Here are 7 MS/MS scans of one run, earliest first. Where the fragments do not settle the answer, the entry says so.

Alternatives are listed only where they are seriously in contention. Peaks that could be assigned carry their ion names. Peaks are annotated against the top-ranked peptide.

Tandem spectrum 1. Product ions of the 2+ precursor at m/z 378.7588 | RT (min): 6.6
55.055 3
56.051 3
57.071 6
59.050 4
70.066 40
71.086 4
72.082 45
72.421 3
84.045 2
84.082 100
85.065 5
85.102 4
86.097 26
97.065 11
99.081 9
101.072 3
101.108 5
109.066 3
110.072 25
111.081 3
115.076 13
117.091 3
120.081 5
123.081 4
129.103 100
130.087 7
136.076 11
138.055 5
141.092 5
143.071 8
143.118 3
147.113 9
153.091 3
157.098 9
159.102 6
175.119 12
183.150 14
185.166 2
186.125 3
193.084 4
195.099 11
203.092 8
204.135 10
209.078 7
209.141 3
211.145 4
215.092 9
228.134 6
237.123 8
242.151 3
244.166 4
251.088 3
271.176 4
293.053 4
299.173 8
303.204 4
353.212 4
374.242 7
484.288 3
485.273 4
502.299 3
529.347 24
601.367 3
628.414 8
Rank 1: not identified

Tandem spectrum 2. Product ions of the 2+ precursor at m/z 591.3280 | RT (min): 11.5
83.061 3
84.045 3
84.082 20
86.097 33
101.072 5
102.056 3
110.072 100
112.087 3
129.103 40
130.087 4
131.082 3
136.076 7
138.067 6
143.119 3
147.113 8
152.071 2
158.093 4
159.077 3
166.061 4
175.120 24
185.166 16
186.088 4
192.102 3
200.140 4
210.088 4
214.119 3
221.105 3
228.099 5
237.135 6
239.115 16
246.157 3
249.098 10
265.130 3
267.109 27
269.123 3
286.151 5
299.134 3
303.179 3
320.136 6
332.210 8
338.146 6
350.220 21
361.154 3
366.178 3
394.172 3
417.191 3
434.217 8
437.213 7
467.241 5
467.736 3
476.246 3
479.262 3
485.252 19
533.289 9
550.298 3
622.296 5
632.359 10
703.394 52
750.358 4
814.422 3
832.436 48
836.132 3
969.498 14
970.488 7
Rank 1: unknown

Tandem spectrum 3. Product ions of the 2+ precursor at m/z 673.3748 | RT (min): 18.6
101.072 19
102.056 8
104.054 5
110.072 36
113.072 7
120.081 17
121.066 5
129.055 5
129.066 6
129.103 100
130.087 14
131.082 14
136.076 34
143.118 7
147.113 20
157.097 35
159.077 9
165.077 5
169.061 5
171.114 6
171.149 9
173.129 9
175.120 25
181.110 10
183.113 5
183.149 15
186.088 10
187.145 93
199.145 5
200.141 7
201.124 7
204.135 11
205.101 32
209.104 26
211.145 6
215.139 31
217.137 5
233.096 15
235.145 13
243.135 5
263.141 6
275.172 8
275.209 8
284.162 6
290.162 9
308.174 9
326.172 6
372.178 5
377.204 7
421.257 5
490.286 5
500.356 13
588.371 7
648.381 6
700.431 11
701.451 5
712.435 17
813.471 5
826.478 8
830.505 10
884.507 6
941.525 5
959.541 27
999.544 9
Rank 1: not identified

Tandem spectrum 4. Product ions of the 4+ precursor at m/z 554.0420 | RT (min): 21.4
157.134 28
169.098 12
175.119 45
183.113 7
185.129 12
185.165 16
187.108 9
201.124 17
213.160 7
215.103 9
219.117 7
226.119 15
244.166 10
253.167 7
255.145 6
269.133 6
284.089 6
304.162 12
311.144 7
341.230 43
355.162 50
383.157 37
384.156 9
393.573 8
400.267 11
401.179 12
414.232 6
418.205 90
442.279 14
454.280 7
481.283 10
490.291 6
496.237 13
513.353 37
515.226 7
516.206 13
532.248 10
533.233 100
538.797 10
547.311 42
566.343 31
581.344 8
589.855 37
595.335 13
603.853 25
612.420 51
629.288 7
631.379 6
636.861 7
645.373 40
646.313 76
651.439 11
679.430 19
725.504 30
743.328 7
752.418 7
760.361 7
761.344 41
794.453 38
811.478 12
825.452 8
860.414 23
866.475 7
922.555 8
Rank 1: unassigned

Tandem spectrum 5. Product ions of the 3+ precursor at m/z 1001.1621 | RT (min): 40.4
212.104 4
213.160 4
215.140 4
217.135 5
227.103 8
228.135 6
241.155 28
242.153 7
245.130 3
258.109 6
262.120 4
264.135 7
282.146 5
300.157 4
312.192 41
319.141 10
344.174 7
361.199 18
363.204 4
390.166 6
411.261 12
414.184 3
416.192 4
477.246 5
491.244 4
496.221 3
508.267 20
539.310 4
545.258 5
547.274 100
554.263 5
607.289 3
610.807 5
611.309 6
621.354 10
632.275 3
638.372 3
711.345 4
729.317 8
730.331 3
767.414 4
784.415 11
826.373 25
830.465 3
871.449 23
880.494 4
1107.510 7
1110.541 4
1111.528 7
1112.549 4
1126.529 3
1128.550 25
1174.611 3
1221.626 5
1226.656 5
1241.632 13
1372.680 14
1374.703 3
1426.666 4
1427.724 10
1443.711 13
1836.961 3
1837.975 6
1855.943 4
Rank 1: no reliable match

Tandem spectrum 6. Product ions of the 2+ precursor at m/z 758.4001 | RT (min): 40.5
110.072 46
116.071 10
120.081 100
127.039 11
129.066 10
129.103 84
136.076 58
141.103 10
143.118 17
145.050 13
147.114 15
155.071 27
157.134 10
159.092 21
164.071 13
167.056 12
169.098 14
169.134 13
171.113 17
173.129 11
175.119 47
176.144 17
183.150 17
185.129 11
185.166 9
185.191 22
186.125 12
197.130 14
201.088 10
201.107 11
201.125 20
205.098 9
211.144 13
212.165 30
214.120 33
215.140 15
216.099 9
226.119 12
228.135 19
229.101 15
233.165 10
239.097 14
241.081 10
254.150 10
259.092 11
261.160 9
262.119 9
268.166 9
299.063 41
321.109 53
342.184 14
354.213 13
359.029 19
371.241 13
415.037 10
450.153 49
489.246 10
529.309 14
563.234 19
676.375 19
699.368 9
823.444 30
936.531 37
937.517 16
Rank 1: unassigned

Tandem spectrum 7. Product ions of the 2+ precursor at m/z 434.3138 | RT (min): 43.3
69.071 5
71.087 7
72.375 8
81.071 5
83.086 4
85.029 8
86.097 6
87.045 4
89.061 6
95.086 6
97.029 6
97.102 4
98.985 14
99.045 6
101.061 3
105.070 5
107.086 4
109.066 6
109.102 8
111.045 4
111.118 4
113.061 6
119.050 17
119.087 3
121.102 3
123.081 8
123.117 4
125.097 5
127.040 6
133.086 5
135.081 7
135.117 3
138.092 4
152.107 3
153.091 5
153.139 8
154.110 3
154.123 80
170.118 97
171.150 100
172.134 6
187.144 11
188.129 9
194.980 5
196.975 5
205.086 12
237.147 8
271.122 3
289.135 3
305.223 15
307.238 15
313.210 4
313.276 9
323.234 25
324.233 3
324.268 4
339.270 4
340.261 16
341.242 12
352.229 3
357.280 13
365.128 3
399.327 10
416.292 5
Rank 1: unidentified

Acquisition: Source species: Nitrospira moscoviensis. Sample conditions: strain: M-1; genome: NZ_CP011801.1; material: cells; medium: NOB mineral salts medium with nitrite; setting: membrane bioreactor, steady state; extract: membrane protein fraction (DDM solubilised). Proteolysis: trypsin. Instrument of acquisition: Q Exactive.